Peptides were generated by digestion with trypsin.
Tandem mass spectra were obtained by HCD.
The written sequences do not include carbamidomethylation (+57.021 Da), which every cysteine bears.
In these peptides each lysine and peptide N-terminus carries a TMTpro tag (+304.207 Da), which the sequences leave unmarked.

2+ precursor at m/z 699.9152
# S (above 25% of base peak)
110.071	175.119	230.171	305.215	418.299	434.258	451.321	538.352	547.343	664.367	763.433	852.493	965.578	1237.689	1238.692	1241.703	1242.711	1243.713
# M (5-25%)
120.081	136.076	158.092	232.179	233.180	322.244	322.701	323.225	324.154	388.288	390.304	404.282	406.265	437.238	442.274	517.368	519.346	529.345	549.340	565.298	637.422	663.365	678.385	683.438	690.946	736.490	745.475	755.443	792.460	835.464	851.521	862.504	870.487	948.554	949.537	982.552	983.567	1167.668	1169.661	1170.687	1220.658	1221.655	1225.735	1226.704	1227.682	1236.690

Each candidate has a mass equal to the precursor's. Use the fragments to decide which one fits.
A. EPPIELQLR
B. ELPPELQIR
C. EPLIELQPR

Candidate B.

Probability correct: 0.99
Peaks accounted for: 175.119 y1, 529.345 y4, 755.443 y6, 852.493 y7, 965.578 y8, 434.258 b1, 547.343 b2, 870.487 b5, 983.567 b6, 158.092 y1-NH3, 835.464 y7-NH3, 948.554 y8-NH3, 406.265 a1, 519.346 a2, 324.154 internal-PPE, 437.238 internal-LPPE, 565.298 internal-PPELQ, 678.385 internal-PPELQI, 305.215 intact tag